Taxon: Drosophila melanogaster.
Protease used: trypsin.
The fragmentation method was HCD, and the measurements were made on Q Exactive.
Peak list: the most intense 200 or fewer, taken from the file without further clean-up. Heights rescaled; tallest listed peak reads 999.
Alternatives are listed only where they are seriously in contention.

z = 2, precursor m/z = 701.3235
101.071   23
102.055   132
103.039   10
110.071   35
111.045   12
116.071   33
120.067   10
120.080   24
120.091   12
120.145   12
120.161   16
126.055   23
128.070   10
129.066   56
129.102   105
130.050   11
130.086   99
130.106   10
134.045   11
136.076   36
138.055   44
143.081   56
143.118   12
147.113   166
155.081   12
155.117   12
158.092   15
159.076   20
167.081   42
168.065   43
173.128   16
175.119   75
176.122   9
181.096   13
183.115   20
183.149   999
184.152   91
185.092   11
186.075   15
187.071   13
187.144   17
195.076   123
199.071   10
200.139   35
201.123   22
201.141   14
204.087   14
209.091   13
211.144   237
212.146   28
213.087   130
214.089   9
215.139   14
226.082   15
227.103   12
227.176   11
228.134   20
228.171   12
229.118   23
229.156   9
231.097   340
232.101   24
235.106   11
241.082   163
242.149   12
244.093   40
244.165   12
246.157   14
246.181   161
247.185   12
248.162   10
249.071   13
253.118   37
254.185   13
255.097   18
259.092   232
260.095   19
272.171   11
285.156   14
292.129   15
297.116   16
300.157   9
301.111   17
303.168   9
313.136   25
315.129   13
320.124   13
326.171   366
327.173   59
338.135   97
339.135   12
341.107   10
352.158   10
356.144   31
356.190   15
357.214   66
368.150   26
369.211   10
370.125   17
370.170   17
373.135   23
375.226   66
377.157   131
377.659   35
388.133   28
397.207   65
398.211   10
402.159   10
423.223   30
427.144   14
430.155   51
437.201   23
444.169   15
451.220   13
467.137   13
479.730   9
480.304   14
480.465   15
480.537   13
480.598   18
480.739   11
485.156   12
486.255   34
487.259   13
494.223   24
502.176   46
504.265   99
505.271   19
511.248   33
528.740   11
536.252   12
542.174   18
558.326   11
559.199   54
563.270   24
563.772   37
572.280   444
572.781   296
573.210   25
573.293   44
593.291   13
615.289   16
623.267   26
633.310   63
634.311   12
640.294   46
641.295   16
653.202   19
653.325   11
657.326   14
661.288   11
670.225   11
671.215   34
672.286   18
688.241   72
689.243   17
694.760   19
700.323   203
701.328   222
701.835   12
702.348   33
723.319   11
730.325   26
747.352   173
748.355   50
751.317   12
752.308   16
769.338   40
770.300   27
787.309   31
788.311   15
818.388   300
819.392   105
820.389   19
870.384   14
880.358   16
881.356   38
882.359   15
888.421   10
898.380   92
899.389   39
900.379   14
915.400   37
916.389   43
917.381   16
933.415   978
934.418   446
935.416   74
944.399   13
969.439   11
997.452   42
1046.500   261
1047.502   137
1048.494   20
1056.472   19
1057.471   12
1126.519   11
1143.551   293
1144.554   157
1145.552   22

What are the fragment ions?
102.055 is a1; 129.102 is y1-H2O; 130.086 is y1-NH3; 130.106 is y1-H2O M+1; 147.113 is y1; 159.076 is internal-DA-CO; 183.149 is internal-PI-CO; 184.152 is internal-PI-CO M+1; 187.071 is internal-DA; 201.123 is internal-ID-CO; 209.091 is internal-EP-H2O; 211.144 is internal-PI; 212.146 is internal-PI M+1; 226.082 is internal-NE-H2O; 227.103 is internal-EP; 228.171 is y2-H2O; 229.118 is internal-ID; 229.156 is y2-NH3; 231.097 is a2; 232.101 is a2 M+1; 241.082 is b2-H2O; 244.093 is internal-NE; 246.181 is y2; 247.185 is y2 M+1; 259.092 is b2; 260.095 is b2 M+1; 300.157 is internal-IDA; 301.111 is internal-DAN; 315.129 is internal-ANE; 326.171 is internal-PID; 327.173 is internal-PID M+1; 338.135 is b3-H2O; 339.135 is b3-H2O M+1; 356.144 is b3; 357.214 is y3-H2O; 370.125 is internal-EEE-H2O; 373.135 is internal-NEE; 375.226 is y3; 388.133 is internal-EEE; 397.207 is internal-PIDA; 398.211 is internal-PIDA M+1; 430.155 is internal-DANE; 444.169 is internal-ANEE; 451.220 is b4-H2O; 486.255 is y4-H2O; 487.259 is y4-H2O M+1; 502.176 is internal-NEEE; 504.265 is y4; 505.271 is y4 M+1; 511.248 is internal-PIDAN; 563.270 is y10-H2O²⁺; 563.772 is y10-NH3²⁺; 572.280 is y10²⁺; 572.781 is y10²⁺ M+1; 633.310 is y5; 634.311 is y5 M+1; 640.294 is internal-PIDANE; 641.295 is internal-PIDANE M+1; 730.325 is y6-NH3; 747.352 is y6; 748.355 is y6 M+1; 752.308 is b7-NH3; 769.338 is b7; 818.388 is y7; 819.392 is y7 M+1; 820.389 is y7 M+2; 870.384 is a8; 881.356 is b8-NH3; 882.359 is b8-NH3 M+1; 898.380 is b8; 899.389 is b8 M+1; 915.400 is y8-H2O; 916.389 is y8-NH3; 933.415 is y8; 934.418 is y8 M+1; 935.416 is y8 M+2; 1046.500 is y9; 1047.502 is y9 M+1; 1126.519 is y10-NH3; 1143.551 is y10; 1144.554 is y10 M+1; 1145.552 is y10 M+2

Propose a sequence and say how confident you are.
EEPIDANEEEVK
Estimated probability: 99%